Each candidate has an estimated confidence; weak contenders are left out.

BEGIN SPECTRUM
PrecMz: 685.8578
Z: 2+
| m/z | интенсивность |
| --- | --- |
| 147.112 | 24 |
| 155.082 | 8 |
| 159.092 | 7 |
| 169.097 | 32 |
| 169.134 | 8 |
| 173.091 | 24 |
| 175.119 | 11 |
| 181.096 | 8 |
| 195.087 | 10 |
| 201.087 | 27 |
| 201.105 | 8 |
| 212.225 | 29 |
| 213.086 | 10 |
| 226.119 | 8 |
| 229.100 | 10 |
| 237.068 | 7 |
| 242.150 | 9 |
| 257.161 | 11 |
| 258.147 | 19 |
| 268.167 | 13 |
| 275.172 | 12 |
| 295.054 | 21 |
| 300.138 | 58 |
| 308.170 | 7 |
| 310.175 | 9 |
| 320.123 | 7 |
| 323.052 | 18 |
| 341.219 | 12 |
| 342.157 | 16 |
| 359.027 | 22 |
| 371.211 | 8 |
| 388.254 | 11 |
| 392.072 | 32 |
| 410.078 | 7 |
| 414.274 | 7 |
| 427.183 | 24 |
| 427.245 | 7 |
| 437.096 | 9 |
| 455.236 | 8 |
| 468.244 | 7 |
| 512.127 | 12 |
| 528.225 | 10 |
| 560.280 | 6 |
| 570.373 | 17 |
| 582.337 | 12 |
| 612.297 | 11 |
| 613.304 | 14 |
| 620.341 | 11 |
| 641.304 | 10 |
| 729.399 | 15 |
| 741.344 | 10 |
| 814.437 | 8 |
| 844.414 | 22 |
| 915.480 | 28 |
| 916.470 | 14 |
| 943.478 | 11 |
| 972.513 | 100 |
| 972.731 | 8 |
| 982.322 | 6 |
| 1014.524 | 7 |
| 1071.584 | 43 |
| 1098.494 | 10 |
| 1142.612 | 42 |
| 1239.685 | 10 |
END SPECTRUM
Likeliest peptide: MPAVGTEDRPLGK, firm
Molecular formula: C58H99N17O19S
Monoisotopic mass: 1369.7024 Da
Precursor mass error: -1.0 ppm
Cleavages seen: 9 of 12
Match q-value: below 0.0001
Source protein: Mediator of RNA polymerase II transcription subunit 13-like (MED13L, Q71F56)
Neutral mass: 1369.701 Da
Annotation:
  147.112 y1
  201.105 a2
  229.100 b2
  258.147 internal-VGT
  268.167 internal-PAV
  300.138 b3
  414.274 y4
  570.373 y5
  620.341 y12++
  814.437 y7
  915.480 y8
  972.513 y9
  1071.584 y10
  1142.612 y11
  1239.685 y12

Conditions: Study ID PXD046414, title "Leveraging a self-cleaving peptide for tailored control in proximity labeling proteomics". Sample from Homo sapiens. Sample details: material: cells; extract: streptavidin pull-down of biotinylated proteins. Enzymatic digestion was performed using trypsin. Measurements were performed with Q Exactive HF as the instrument. Fragment m/z values are singly charged equivalents where a charge could be assigned, and as recorded otherwise.